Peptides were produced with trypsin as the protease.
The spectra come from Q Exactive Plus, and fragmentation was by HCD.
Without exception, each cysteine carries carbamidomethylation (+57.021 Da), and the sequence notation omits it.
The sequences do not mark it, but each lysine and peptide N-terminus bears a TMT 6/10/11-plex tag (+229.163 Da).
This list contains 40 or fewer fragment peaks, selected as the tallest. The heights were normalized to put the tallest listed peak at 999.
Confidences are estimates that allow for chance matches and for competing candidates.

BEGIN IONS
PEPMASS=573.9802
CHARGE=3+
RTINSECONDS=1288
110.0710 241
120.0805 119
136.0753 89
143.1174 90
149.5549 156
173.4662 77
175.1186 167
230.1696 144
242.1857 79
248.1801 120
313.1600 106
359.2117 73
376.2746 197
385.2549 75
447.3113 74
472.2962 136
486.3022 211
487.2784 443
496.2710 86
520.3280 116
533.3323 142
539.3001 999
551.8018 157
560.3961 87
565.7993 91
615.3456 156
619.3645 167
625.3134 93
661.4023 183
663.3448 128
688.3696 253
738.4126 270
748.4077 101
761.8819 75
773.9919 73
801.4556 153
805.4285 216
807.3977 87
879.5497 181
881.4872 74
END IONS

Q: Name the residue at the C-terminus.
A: Arginine, symbol R.

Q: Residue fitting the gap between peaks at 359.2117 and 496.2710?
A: A gap of 137.0593 fits histidine (H), residue mass 137.0589.

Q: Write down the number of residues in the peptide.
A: A total of 12 residues.

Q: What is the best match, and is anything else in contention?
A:
  EHELTGYPILYR	0.99

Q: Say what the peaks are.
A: immonium H (110.0710); immonium Y (136.0753); y_1 (175.1186); intact tag (230.1696); b_3^2 (313.1600); b_1 (359.2117); b_2 (496.2710); b_3 (625.3134); y_5 (661.4023); y_7 (881.4872)

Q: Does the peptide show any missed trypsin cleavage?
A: It has none.

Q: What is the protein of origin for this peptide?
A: Putative sequence-specific DNA binding protein (CTHT_0003180, G0RZJ5, Chaetomium thermophilum), residues 501 to 512.

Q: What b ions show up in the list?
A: b1, b2 and b3.